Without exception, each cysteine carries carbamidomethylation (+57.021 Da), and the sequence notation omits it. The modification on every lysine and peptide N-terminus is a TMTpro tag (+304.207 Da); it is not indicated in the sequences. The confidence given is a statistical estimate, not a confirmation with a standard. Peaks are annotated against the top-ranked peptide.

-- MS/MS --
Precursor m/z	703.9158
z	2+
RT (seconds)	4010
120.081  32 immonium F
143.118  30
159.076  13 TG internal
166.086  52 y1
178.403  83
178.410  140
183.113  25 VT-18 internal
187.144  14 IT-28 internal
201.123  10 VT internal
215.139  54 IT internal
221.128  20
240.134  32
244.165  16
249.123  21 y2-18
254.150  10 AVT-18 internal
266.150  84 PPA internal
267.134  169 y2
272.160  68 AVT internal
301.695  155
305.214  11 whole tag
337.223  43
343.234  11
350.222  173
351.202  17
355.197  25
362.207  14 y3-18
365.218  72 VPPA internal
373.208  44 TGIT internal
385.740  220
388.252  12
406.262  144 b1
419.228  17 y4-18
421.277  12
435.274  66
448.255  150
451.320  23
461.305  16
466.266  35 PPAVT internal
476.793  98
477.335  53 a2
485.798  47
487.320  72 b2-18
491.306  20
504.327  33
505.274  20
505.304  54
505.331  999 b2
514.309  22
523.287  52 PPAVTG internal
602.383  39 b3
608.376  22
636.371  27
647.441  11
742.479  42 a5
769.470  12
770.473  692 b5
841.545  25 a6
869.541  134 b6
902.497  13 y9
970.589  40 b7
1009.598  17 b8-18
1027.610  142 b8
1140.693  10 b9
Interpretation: TVPPAVTGITF
Posterior probability: 99%
Close rivals: none found
Modifications: only the fixed ones; Monoisotopic mass: 1405.8142 Da; Precursor mass error: +2.1 ppm; Matched intensity: 67%; Backbone bonds with an ion: 9 of 10; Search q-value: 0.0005; Protein match: Fructose-bisphosphate aldolase A (ALDOA, P04075); Residues: 260-270; Species: Homo sapiens; Termini: one end was not made by the enzyme; Residues whose order the peaks leave open: P4-A5

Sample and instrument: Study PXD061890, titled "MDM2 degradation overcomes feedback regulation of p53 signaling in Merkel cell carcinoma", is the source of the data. Species of origin: Homo sapiens. Protein cleavage by trypsin. Mass spectrometer: Orbitrap Fusion Lumos. Fragmentation method: HCD.